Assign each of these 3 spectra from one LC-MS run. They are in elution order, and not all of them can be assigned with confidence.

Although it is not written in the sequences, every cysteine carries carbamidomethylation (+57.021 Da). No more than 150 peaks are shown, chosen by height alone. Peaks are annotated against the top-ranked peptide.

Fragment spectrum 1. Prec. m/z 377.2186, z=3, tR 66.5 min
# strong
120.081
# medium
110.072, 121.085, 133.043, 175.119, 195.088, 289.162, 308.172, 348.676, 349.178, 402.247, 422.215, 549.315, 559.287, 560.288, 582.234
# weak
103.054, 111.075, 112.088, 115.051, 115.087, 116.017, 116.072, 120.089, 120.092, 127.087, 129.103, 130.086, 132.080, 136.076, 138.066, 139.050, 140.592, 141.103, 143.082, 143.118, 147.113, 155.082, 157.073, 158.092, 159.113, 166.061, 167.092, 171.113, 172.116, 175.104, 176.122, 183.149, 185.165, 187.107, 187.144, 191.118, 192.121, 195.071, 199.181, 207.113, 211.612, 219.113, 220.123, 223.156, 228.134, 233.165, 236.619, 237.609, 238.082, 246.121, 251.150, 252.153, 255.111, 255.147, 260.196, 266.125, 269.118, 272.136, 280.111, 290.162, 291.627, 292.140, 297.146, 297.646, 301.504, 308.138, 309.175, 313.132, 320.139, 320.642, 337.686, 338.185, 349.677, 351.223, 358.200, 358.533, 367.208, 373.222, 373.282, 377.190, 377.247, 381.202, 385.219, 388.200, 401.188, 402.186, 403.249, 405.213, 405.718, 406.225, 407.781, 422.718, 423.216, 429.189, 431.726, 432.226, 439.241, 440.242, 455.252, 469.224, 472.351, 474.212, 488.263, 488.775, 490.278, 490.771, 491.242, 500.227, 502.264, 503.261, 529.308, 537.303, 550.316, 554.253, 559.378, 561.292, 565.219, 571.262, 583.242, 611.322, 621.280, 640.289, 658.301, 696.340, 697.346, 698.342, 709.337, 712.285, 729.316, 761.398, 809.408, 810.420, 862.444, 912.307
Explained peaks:
147.113,y1
260.196,y2
373.282,y3
187.144,y3++
472.351,y4
559.378,y5
266.125,b3
429.189,b4
500.227,b5
571.262,b6
658.301,b7
129.103,y1-H2O
130.086,y1-NH3
640.289,b7-H2O
110.072,immonium H
136.076,immonium Y
111.075,immonium H isotope
Suggested sequence: AGHYAASVIIK 75% / anything else 25%
Observed mass: 1128.634 Da

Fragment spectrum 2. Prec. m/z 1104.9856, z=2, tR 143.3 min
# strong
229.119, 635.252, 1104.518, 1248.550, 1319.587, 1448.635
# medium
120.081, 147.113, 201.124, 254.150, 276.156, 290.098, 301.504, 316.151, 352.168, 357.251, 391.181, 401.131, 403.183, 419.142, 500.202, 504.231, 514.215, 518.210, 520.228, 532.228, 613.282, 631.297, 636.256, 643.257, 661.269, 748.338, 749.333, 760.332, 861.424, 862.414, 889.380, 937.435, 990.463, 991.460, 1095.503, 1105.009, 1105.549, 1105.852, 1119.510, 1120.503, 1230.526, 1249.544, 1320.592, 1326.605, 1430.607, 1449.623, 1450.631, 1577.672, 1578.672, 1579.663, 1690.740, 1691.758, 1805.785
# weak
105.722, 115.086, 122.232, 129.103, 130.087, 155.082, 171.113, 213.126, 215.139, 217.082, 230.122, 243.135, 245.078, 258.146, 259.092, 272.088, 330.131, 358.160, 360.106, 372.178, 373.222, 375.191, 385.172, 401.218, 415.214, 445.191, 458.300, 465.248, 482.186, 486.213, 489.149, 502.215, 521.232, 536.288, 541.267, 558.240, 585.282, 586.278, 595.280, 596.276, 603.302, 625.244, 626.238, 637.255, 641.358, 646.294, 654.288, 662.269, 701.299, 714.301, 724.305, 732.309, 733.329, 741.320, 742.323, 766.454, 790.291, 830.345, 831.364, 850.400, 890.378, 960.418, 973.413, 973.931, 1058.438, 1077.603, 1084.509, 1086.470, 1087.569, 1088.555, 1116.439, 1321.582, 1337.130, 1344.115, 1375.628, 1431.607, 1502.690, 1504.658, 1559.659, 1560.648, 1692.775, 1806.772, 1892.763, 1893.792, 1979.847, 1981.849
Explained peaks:
147.113,y1
276.156,y2
391.181,y3
520.228,y4
635.252,y5
748.338,y6
861.424,y7
990.463,y8
1119.510,y9
1248.550,y10
1319.587,y11
1448.635,y12
1577.672,y13
1805.785,y15
1979.847,y17
229.119,b2
316.151,b3
403.183,b4
518.210,b5
631.297,b6
760.332,b7
889.380,b8
960.418,b9
129.103,y1-H2O
130.087,y1-NH3
258.146,y2-H2O
502.215,y4-H2O
1430.607,y12-H2O
1559.659,y13-H2O
385.172,b4-H2O
500.202,b5-H2O
613.282,b6-H2O
201.124,a2
375.191,a4
603.302,a6
215.139,int. LE-CO
217.082,int. ES
243.135,int. LE
245.078,int. DE
259.092,int. EE
272.088,int. SSD-H2O
290.098,int. SSD
330.131,int. EEA
358.160,int. DLE
360.106,int. DED
372.178,int. LEE
419.142,int. ESSD
445.191,int. SDLE
489.149,int. DEDE
230.122,b2 isotope
521.232,y4 isotope
636.256,y5 isotope
637.255,y5 2nd isotope
890.378,b8 isotope
991.460,y8 isotope
1249.544,y10 isotope
1320.592,y11 isotope
1431.607,y12-H2O isotope
1578.672,y13 isotope
1579.663,y13 2nd isotope
Suggested sequence: VESSDLEEAEEELIDEDEK via the M+1 peak 99%
Cleavages seen: 17 of 18
Protein's organism: Gallus gallus
Observed mass: 2207.957 Da (M+1 peak)
Order not fixed by the main ion series: V1-E2

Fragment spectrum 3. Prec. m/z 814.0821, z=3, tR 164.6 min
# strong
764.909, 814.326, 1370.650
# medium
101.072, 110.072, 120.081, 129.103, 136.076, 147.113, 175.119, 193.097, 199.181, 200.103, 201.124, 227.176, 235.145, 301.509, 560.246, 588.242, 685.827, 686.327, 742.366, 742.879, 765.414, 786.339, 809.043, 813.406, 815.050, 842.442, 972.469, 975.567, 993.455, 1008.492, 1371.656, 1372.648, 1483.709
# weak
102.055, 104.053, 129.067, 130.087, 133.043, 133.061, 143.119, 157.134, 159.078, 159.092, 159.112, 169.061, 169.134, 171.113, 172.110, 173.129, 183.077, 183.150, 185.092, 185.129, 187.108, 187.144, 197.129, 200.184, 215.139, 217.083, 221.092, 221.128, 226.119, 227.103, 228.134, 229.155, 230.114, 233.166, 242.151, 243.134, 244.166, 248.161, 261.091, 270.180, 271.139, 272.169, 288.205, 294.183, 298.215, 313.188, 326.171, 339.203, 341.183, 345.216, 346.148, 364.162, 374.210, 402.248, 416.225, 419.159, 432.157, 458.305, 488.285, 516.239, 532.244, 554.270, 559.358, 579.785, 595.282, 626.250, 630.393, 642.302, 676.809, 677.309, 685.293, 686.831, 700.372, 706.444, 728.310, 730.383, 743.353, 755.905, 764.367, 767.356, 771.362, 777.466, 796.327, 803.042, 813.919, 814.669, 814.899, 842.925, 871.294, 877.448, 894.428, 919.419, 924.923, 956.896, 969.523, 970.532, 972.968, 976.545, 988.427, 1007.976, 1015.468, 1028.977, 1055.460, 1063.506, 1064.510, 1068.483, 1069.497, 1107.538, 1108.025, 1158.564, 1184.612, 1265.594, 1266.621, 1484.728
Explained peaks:
175.119,y1
288.205,y2
402.248,y3
730.383,y6
877.448,y7
1158.564,y10
579.785,y10++
1370.650,y12
685.827,y12++
1483.709,y13
742.366,y13++
842.442,y15++
1107.538,y20++
227.176,b2
298.215,b3
676.809,y12-H2O++
677.309,y12-NH3++
1063.506,y19-NH3++
199.181,a2
326.171,int. LPD
432.157,int. AQ[Deamidated]AC
110.072,immonium H
120.081,immonium F
133.043,immonium C(cam)
200.184,a2 isotope
686.327,y12++ isotope
686.831,y12++ 2nd isotope
1371.656,y12 isotope
1372.648,y12 2nd isotope
Suggested sequence: LIAQ[Deamidated]ACVSILPDSGHFNVDNIR 75% / LIAQACVSILPDSGHFNVDNIR via the M+1 peak 5% / anything else 20%
A deamidated peptide is hard to tell from a heavier isotope of the unmodified one.
Observed mass: 2439.224 Da

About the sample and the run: A survey of the proteomes of about 100 taxonomically diverse organisms from all kingdoms of life (bacteria, archaea, protists, fungi, plants, animals), measured with one standardized workflow using a microstructured chromatography column. Eukaryotic digests were split into 8 high-pH reversed-phase fractions, while prokaryotes were measured as single runs. The data are used to compare proteome composition across species and to train peptide property prediction. Sample conditions: organism: Gallus gallus; fraction: high-pH fraction 7. The enzyme used for digestion was trypsin. Mass spectrometer Q Exactive, fragmentation HCD.